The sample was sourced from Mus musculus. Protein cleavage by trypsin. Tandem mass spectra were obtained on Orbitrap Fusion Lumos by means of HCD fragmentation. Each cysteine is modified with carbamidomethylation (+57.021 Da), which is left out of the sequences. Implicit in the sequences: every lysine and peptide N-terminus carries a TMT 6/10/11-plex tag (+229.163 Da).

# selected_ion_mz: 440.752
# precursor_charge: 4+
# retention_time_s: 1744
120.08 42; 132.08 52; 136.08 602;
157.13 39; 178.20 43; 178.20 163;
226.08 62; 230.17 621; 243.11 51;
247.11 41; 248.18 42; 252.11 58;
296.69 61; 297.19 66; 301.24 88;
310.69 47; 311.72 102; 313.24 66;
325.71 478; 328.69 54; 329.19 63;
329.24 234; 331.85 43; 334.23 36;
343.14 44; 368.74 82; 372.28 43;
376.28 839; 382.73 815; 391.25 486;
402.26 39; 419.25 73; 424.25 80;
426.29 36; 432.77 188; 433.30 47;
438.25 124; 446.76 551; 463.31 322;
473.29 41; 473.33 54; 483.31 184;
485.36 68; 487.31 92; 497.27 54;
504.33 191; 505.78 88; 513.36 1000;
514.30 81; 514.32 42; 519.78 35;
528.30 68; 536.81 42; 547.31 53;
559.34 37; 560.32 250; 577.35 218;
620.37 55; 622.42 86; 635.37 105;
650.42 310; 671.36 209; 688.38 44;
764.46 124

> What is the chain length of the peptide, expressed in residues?
Residue count: 11.

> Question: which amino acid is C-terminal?
Lysine, i.e. K.

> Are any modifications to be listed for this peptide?
The answer is no.

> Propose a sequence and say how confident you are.
VIAHNQYQNSK [99%]

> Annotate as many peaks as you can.
136.08: imm. Y
230.17: whole tag
243.11: int. NQ
252.11: int. HN
301.24: a1
325.71: b4++
329.24: b1
376.28: y1
382.73: b5++
438.25: b6-NH3++
446.76: b6++
463.31: y2
485.36: a3
513.36: b3
519.78: b7-NH3++
528.30: b7++
559.34: y3-H2O
560.32: y3-NH3
577.35: y3
622.42: a4
650.42: b4
688.38: y4-NH3
764.46: b5

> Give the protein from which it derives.
5-formyltetrahydrofolate cyclo-ligase (Mthfs, Q9D110), residues 40 to 50 (other genes whose proteins hold it: 2).